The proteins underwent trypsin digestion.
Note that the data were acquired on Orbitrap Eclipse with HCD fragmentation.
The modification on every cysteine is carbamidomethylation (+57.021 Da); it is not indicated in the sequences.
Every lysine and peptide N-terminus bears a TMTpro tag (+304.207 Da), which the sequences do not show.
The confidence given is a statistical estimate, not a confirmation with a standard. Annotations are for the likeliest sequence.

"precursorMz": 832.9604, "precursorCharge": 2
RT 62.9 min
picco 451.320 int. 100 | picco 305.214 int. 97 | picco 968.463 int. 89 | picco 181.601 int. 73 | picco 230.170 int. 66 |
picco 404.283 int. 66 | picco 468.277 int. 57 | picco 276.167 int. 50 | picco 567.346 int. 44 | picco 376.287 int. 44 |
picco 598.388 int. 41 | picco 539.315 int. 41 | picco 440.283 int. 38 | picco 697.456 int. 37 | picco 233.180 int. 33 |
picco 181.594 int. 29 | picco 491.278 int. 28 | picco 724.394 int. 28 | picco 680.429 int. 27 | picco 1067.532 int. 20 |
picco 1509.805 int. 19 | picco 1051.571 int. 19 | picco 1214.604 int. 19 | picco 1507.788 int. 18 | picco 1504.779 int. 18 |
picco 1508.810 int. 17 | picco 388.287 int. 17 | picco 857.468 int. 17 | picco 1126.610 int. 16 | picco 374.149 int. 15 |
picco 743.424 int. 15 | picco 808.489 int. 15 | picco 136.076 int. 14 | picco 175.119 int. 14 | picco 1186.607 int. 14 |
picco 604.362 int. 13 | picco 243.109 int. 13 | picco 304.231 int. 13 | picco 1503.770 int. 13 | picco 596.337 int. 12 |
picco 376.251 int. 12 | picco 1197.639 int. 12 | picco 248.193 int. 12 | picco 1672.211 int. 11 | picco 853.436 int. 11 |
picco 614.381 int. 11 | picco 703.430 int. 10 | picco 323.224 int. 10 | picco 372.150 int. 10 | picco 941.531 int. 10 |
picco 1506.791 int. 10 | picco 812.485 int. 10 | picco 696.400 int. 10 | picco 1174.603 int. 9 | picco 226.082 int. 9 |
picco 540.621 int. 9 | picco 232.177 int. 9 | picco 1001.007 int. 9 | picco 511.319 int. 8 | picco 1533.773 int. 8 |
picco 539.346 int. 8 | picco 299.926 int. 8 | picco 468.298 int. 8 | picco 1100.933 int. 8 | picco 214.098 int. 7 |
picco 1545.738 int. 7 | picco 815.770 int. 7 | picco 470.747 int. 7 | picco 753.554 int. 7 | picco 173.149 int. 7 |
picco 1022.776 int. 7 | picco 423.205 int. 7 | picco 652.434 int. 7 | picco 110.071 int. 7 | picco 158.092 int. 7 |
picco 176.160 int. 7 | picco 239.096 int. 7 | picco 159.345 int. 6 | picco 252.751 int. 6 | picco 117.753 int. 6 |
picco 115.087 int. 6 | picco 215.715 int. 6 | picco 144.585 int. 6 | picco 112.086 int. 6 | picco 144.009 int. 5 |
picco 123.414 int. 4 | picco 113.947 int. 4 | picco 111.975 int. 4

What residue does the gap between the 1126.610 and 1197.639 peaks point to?
The difference is 71.029, which corresponds to alanine (A), residue mass 71.037.

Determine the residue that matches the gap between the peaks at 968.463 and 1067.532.
The gap equals 99.069 and corresponds to valine (V), which has a residue mass of 99.068.

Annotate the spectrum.
ion	m/z
Imm-Y	136.076
intact tag	305.214
a1	440.283
y1	451.320
b1	468.277
a2	511.319
b2	539.315
b3	596.337
y2	598.388
y3-NH3	680.429
a4	696.400
y3	697.456
b4	724.394
y4	812.485
b5	853.436
y5	941.531
b6	968.463
y6-H2O	1051.571
b7	1067.532
y7	1126.610
a8	1186.607
y8	1197.639
b8	1214.604

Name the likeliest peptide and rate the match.
YAGQEDVFK
Estimated confidence: 0.99
Lower-ranked matches: n/a

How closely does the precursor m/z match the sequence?
m/z calculated: 832.9606. Resulting error: -0.3 ppm.

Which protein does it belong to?
Kinesin family member 13B (Kif13b, A0A286YCV9), residues 73 to 81.